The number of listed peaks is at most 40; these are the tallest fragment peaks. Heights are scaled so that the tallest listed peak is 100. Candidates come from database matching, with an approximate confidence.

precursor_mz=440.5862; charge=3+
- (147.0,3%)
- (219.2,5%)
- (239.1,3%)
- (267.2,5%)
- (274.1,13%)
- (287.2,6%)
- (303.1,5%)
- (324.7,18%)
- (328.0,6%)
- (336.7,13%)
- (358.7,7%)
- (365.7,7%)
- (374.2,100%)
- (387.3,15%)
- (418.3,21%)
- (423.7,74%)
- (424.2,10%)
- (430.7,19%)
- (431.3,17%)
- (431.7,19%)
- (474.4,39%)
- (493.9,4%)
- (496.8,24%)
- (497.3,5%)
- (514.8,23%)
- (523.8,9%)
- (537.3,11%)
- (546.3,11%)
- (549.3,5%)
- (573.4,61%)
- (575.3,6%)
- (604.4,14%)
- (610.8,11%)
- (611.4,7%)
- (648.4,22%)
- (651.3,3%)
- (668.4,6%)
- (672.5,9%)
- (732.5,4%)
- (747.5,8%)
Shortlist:
1) AHDPQVVVSLVR [high, 99%]
Formula: C58H98N18O17
Error: +0.8 ppm
Explained intensity: 64%
Backbone bonds with an ion: 6 of 11
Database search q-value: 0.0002
From protein: Capsular biosynthesis protein (BAE27_07365, A0A1E7YMV9)
Taxon: Acidithiobacillus caldus
Marked peaks: b7++ at 374.2, b8++ at 423.7, y5 at 573.4, y4 at 474.4, b10-H2O++ at 514.8, b6 at 648.4, b6++ at 324.7, y3 at 387.3, y6++ at 336.7, y2 at 274.1, y6 at 672.5, b10++ at 523.8, b7 at 747.5, y5++ at 287.2, b5 at 549.3

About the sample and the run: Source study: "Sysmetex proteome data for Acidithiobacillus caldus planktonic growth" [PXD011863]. Taxon: Acidithiobacillus caldus. Sample conditions: material: planktonic cells. Peptides were produced with trypsin as the protease. The instrument was LTQ Orbitrap Elite. Expect fragment mass errors of up to 0.5 m/z.